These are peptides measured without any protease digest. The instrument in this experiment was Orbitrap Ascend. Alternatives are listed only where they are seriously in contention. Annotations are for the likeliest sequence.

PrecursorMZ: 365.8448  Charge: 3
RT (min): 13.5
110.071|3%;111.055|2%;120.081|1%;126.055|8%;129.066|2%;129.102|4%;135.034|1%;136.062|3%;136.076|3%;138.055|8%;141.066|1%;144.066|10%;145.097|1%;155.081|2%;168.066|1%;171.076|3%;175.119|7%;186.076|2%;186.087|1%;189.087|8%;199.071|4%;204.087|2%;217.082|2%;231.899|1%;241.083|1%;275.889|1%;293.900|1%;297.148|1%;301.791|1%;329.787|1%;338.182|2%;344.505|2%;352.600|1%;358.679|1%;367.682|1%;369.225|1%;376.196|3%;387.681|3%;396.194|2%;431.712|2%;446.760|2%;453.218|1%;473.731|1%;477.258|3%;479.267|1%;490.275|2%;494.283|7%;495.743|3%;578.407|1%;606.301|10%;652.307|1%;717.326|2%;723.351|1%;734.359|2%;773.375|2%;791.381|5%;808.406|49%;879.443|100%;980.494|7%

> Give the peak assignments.
y1 175.119
y2 338.182
y3 494.283
y5++ 376.196
y6 808.406
y7 879.443
y8 980.494
b2 217.082
y3-NH3 477.258
y4-NH3 606.301
y5-NH3 734.359
y5-NH3++ 367.682
y6-NH3 791.381
y6-NH3++ 396.194
y7-NH3++ 431.712
b2-H2O 199.071
a2 189.087
int. AG 129.066
int. GQ 186.087
imm(Y) 136.076

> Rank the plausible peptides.
DTAGQERYR (prob. 99%)

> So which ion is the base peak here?
The ion at m/z 879.443 is y7, corresponding to the last 7 residues (AGQERYR), charge 1+.

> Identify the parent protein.
EF-hand calcium-binding domain-containing protein 4B (CRACR2A, Q9BSW2), residues 600 to 608 (shared; other genes: 6).

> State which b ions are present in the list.
b2.

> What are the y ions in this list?
y1, y2, y3, y5, y6, y7 and y8.